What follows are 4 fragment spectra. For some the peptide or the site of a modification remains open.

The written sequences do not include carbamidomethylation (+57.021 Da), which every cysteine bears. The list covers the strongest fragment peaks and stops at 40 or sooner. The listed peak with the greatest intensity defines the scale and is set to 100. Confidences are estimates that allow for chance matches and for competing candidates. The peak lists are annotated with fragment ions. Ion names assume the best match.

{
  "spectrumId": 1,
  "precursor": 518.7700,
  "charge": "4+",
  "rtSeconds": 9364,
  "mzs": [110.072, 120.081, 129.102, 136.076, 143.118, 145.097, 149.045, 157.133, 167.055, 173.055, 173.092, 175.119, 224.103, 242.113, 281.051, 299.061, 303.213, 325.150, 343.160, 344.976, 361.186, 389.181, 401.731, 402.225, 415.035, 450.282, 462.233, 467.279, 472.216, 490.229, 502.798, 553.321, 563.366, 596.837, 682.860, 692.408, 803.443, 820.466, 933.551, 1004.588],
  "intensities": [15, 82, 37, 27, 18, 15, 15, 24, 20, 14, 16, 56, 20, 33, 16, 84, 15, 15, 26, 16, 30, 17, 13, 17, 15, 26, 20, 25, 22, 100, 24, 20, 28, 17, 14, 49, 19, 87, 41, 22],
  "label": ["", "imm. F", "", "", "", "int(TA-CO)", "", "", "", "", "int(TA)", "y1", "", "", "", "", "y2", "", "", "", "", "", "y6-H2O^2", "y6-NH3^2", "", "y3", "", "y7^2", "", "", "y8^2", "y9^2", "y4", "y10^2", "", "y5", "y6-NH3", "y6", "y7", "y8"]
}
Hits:
1) [Acetyl]-M[Oxidation]ASTFIGNSTAIQELFKR 0.99
Modifications: acetylation on the N-terminus and oxidation on M1
Calculated monoisotopic mass: 2071.0408 Da
Cleavages seen: 10 of 17

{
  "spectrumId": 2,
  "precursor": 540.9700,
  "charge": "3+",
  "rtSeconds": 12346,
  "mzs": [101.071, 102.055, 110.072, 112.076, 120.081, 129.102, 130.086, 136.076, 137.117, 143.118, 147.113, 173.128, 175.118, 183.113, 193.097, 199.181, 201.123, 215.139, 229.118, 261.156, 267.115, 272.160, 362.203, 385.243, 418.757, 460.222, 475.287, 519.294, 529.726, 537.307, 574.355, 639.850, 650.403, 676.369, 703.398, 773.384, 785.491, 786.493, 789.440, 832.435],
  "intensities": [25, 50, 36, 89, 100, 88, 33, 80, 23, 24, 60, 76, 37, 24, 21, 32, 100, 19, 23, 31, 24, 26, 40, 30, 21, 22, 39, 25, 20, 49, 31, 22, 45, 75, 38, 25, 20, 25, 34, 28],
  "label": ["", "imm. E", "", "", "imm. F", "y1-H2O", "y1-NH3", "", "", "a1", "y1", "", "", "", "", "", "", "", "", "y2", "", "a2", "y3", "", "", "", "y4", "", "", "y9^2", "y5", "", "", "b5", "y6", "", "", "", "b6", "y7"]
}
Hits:
1) [Acetyl]-KEFTKLEEVLTNK 0.98
Modifications: acetylation on the N-terminus
Calculated monoisotopic mass: 1619.8770 Da
Cleavages seen: 9 of 12

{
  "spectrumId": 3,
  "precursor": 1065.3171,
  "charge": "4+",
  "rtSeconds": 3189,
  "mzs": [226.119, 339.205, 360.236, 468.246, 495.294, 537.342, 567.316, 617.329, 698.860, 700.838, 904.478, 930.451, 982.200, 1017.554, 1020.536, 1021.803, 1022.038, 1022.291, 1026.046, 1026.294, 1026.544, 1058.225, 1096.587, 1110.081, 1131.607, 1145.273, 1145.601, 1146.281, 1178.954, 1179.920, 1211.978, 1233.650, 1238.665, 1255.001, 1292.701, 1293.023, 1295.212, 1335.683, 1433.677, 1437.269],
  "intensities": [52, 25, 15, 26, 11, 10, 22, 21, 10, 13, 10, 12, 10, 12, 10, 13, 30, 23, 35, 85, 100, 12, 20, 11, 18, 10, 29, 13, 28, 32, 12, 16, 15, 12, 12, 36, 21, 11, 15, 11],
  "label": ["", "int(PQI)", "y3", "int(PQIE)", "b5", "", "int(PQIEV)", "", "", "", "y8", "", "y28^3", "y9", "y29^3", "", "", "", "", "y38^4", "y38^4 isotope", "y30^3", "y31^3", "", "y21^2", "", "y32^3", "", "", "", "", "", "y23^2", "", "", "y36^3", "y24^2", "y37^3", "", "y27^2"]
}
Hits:
1) GVPQIEVTFDIDANGILN[Deamidated]VSAVDKSTGKENKITITNDKGR 0.45
2) GVPQIEVTFDIDAN[Deamidated]GILNVSAVDKSTGKENKITITNDKGR 0.35
3) anything else 0.20

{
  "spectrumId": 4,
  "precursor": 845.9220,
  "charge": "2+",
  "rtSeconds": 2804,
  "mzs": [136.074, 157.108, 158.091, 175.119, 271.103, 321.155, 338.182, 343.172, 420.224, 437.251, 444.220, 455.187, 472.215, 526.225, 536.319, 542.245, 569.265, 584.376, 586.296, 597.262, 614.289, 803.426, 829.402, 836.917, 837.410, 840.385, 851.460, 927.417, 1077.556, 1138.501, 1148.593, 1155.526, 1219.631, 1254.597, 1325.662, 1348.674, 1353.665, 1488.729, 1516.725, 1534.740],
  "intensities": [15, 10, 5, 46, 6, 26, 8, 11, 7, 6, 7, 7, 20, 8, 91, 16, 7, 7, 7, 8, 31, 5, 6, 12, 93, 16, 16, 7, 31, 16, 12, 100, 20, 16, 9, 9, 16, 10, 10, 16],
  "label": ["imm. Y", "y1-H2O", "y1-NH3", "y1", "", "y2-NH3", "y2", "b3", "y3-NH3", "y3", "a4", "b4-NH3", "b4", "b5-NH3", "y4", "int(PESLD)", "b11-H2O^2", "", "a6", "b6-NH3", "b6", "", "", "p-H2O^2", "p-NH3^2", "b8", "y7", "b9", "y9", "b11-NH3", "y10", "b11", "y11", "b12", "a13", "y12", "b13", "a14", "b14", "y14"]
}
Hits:
1) RGEEAAPESLDVVYR 0.99
Modifications: none
Calculated monoisotopic mass: 1689.8322 Da
Cleavages seen: 11 of 14

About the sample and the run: Sample from Homo sapiens. The proteins had been digested by trypsin. MS2 fragmentation method: HCD.